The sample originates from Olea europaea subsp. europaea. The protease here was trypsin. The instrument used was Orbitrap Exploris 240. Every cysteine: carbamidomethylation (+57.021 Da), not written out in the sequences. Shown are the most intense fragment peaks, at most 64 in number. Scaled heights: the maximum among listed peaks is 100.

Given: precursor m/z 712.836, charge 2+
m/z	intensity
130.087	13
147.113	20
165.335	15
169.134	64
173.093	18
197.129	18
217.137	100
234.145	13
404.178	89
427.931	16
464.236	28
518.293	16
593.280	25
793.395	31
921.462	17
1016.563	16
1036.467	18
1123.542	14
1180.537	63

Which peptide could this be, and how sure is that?
IMGSDQSIETESK
Probability correct: 0.99

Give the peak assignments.
217.137: a2 | 1180.537: y11 | 793.395: y7 | 464.236: y4 | 593.280: y5 | 147.113: y1 | 921.462: y8 | 130.087: y1-NH3 | 234.145: y2

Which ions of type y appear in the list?
y1, y2, y4, y5, y7, y8 and y11.